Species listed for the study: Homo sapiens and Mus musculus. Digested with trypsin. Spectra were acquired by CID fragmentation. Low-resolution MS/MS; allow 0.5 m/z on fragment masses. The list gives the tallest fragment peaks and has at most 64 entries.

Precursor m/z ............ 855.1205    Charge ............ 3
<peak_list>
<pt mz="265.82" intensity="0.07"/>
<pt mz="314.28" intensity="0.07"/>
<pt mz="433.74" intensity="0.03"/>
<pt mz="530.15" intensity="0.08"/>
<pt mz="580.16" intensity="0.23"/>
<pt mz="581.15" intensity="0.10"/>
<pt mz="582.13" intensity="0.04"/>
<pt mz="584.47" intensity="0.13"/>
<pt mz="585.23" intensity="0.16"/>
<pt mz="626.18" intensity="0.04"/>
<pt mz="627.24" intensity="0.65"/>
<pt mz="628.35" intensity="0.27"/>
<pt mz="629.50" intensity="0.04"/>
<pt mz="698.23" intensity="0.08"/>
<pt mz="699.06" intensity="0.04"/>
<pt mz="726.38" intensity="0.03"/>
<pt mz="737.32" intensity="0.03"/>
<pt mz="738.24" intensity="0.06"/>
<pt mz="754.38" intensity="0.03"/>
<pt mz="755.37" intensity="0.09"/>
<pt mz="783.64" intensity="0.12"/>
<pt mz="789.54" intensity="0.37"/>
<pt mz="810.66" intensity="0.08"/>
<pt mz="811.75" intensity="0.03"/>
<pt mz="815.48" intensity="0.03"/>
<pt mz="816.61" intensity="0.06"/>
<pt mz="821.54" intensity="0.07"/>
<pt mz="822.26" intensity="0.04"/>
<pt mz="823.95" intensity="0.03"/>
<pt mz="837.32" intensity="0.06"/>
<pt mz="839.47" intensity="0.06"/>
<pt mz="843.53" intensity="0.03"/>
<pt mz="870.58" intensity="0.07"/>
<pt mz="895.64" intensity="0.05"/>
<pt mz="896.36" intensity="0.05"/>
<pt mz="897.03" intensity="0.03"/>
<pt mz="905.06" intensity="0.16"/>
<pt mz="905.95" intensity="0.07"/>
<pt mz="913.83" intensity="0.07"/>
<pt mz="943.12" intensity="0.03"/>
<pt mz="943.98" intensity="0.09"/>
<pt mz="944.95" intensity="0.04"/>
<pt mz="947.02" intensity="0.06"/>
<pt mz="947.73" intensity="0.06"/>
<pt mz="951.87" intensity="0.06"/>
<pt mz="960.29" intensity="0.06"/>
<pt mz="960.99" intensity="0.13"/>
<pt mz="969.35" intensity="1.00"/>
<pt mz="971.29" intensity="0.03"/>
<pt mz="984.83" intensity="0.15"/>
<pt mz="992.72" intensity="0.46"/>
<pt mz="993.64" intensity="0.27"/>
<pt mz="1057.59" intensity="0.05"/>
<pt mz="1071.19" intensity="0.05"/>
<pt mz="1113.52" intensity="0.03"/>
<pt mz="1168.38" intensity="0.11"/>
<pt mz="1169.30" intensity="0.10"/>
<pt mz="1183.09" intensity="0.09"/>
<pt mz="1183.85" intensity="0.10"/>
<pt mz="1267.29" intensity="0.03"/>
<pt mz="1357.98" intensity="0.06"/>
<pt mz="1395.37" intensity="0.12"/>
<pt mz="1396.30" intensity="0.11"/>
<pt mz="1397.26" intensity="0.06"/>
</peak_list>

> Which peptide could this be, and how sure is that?
TPPQRPPPQGGPGQPQGMQPPGK[TMT6plex], high

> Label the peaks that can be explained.
314.28 y4 2+, 530.15 y3, 580.16 b5, 581.15 b5 isotope, 627.24 y4, 628.35 y4 isotope, 698.23 b14 2+, 737.32 y5-H2O, 754.38 y13 2+, 755.37 y5, 789.54 y21 3+, 810.66 b16 2+, 839.47 b17 2+, 905.06 b18 2+, 943.98 y17 2+, 969.35 b19 2+, 992.72 y18 2+, 1113.52 b11, 1168.38 y9, 1169.30 y9 isotope, 1183.09 y21 2+, 1395.37 b14, 1396.30 b14 isotope

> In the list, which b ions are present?
b5, b11, b14, b16, b17, b18 and b19.